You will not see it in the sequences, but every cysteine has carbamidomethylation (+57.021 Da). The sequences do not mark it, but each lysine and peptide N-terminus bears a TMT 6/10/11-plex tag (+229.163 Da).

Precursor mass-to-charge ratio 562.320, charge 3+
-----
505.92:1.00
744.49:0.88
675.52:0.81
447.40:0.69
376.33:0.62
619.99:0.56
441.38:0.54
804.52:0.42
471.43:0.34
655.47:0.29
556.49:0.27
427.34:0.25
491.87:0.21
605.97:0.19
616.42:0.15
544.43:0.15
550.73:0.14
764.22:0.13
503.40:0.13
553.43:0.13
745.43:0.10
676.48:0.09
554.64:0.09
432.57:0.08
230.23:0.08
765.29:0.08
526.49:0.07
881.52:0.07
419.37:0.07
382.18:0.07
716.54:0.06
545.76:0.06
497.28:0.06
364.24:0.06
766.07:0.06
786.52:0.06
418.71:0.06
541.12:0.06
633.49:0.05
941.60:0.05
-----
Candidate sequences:
- LCLQHEDLAK, 99%
Molecular formula: C68[13C]8H127N17[15N]2O21S; Theoretical neutral mass: 1683.9384 Da; Share of listed intensity explained: 79%; Source protein: Condensin-2 complex subunit D3 (NCAPD3, P42695); Residues: 930-939; Organism: Homo sapiens; Order taken from the database: L1-C2, D7-L8
Assigned peaks:
- 376.33: y1
- 432.57: b5-H2O++
- 441.38: b5++
- 447.40: y2
- 471.43: y6++
- 503.40: b2
- 505.92: b6++
- 526.49: y7-H2O++
- 556.49: p-H2O+++
- 616.42: b3
- 619.99: b8++
- 655.47: b9++
- 675.52: y4
- 676.48: y4 isotope
- 716.54: a4
- 744.49: b4
- 745.43: b4 isotope
- 786.52: y5-H2O
- 804.52: y5
- 881.52: b5
- 941.60: y6

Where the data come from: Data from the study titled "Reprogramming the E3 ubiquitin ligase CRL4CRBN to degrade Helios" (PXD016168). The biological material was derived from Homo sapiens. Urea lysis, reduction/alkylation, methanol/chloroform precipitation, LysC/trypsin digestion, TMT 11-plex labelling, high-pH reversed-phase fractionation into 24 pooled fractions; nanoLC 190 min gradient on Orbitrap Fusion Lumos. Recorded for this sample: run type: fraction series; strain: Jurkat; material: cells; health: T-cell acute lymphoblastic leukemia cell line; time: 4 hours; tmt channels: vehicle (DMSO) x3, ALV1 1 µM, ALV2 1 µM; fraction: 24. Proteolysis: trypsin. Fragmentation by CID; spectra measured on Orbitrap Fusion Lumos. The fragment scans are low resolution (about ±0.5 m/z).